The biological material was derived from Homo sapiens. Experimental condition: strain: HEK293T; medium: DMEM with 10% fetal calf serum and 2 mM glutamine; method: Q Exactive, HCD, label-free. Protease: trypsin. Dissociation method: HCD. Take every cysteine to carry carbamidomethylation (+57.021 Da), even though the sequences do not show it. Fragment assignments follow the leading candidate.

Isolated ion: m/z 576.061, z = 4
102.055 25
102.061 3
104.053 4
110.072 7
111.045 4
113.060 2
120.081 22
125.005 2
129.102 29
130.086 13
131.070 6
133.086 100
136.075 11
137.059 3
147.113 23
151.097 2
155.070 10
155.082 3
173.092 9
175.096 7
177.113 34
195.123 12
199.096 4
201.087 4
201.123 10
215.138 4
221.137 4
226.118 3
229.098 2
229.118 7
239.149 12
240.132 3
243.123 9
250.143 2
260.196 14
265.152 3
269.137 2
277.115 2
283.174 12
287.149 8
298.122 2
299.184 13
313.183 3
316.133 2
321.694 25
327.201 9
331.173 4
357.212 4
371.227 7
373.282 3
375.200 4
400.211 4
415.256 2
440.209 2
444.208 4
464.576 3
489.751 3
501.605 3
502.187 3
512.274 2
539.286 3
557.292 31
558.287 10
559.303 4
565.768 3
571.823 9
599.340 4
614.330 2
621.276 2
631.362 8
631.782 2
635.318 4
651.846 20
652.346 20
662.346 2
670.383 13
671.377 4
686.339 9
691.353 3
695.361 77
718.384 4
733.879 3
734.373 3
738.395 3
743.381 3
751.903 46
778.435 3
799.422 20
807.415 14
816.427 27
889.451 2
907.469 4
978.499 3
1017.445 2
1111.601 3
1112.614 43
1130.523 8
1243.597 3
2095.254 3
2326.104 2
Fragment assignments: 102.055: imm E, 129.102: y1-H2O, 130.086: y1-NH3, 147.113: y1, 173.092: a2, 201.087: b2, 260.196: y2, 357.212: internal KDL, 373.282: y3, 400.211: b7²⁺, 444.208: b4, 501.605: y12³⁺, 539.286: b5-H2O, 557.292: b5, 651.846: y10²⁺, 652.346: y10²⁺ iso1, 670.383: b6, 695.361: y11²⁺, 751.903: y12²⁺, 799.422: b7, 807.415: y13-H2O²⁺, 816.427: y13²⁺, 978.499: y16-NH3²⁺
Leading candidate: AEKDLLELSCNELRQELLK
Confidence: 0.99
Modifications: only the fixed ones
Calculated monoisotopic mass: 2300.2046 Da
Backbone bonds with an ion: 10 of 18
Protein's organism: Homo sapiens
Neutral mass: 2300.215 Da
Order not fixed by the main ion series: A1-E2, K3-D4, C10-E16